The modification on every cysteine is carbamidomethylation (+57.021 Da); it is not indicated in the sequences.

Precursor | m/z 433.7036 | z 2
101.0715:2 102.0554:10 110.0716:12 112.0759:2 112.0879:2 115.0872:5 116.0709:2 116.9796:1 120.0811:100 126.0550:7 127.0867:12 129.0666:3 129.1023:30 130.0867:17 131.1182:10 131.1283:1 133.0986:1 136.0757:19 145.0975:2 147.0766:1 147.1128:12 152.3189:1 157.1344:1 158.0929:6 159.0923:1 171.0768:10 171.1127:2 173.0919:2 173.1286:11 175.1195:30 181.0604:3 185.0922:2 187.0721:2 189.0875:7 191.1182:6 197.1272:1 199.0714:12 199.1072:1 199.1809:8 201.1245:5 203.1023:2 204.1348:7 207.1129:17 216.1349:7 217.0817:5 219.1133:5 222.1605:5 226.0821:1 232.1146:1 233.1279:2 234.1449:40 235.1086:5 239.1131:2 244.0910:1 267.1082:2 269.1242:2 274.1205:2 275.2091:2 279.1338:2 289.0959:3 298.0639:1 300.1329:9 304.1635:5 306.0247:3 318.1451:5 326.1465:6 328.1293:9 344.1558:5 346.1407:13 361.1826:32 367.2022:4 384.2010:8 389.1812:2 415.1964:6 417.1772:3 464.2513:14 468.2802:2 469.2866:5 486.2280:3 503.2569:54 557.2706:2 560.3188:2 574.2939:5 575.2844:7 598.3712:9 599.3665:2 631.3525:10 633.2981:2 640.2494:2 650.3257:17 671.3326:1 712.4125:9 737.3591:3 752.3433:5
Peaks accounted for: y1 (175.12); y2 (304.16); y3 (361.18); y5 (503.26); y6 (650.33); y7 (737.36); b2 (217.08); y1-17 (158.09); y3-17 (344.16); y4-17 (415.20); y5-17 (486.23); y6-17 (633.30); b2-18 (199.07); b3-18 (346.14); b4-18 (417.18); a1 (102.06); a2 (189.09); int. AG-28 (101.07); int. AG (129.07); int. GE (187.07); int. FA-28 (191.12); int. SF-28 (207.11); int. FA (219.11); int. SF (235.11); imm(R-17) (112.09); imm(F) (120.08)
Suggested sequence: ESFAAGER, probability 99%
Modifications: none
Molecular formula: C36H55N11O14
Error: -0.4 ppm
Matched intensity: 48%
Bonds covered: 6 of 7
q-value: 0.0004
Protein match: O-phosphoseryl-tRNA(Sec) selenium transferase (SEPSECS, Q9HD40)
Observed mass: 865.393 Da

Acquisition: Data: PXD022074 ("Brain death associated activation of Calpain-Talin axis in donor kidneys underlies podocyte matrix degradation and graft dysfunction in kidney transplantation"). The analysed material came from Homo sapiens. The protein sample was treated with trypsin for digestion. Measured on Q Exactive HF.